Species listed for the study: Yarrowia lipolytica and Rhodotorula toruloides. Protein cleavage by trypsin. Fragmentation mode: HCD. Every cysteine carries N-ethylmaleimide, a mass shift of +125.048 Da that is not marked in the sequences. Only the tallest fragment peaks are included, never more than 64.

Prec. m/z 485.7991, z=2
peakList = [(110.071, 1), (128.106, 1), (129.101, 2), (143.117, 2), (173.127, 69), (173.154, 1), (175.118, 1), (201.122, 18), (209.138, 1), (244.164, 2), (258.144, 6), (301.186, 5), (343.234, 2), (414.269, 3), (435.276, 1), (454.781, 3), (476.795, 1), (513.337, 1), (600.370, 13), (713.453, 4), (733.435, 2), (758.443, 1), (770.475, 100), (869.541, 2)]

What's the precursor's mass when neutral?
969.584 Da [(m/z − 1.00728) × 2].

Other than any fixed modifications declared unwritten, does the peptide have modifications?
Negative.

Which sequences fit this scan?
1. TVGISVLGPK: confident, 99%

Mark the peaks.
y1-H2O 129.101
a2 173.127
b2 201.122
y2 244.164
b3 258.144
y3 301.186
y4 414.269
y9++ 435.276
parent-H2O++ 476.795
y5 513.337
y6 600.370
y7 713.453
y8 770.475
y9 869.541

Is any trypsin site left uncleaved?
None present.

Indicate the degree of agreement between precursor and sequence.
By calculation the m/z is 485.8002, which means an error of -2.3 ppm.

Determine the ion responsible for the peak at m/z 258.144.
The ion at m/z 258.144 is b3, corresponding to the first 3 residues (TVG), charge 1+.